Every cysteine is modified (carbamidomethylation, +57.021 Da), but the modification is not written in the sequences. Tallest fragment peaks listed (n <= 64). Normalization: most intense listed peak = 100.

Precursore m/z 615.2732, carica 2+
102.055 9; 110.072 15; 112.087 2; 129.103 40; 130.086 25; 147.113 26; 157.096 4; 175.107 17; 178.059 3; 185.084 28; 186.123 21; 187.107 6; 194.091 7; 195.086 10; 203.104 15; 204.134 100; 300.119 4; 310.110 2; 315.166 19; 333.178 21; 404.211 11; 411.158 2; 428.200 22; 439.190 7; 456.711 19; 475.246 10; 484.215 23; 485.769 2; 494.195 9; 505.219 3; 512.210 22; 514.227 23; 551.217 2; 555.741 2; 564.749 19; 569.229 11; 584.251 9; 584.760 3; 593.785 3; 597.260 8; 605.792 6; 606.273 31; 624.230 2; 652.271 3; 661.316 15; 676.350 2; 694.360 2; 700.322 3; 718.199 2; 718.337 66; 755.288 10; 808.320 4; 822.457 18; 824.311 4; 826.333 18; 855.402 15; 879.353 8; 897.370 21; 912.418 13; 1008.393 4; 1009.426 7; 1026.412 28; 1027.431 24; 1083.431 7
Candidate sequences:
- TTN[Deamidated]GHGGEAAEGK: 0.99
Modifications: deamidation on N3
Theoretical neutral mass: 1228.5320 Da
Matched intensity: 87%
Observed mass: 1228.532 Da
Order not shown by the fragments: G7-E8
Identified fragments: {"102.055": "E immonium", "110.072": "H immonium", "129.103": "y1-H2O+", "130.086": "y1-NH3+", "147.113": "y1+", "175.107": "a2+", "186.123": "y2-H2O+", "187.107": "y2-NH3+", "195.086": "internal GH", "203.104": "b2+", "204.134": "y2+", "300.119": "b3-H2O+", "315.166": "y3-H2O+", "333.178": "y3+", "404.211": "y4+", "428.200": "y9++", "456.711": "y10++", "475.246": "y5+", "484.215": "a5+", "494.195": "b5-H2O+", "505.219": "y11-H2O++", "512.210": "b5+", "514.227": "y11++", "551.217": "b6-H2O+", "555.741": "y12-H2O++", "564.749": "y12++", "569.229": "b6+", "606.273": "p-H2O++", "661.316": "y7+", "700.322": "y8-H2O+", "718.337": "y8+", "755.288": "b8+", "808.320": "b9-H2O+", "826.333": "b9+", "855.402": "y9+", "879.353": "b10-H2O+", "897.370": "b10+", "912.418": "y10+", "1008.393": "b11-H2O+", "1009.426": "y11-H2O+", "1026.412": "b11+", "1027.431": "y11+", "1083.431": "b12+"}

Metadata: The biological source of the sample is Homo sapiens. Sample details: material: high-grade serous ovarian tumour tissue; clinical group: high-grade serous ovarian cancer. Digestion was done with trypsin. Fragmentation used: HCD.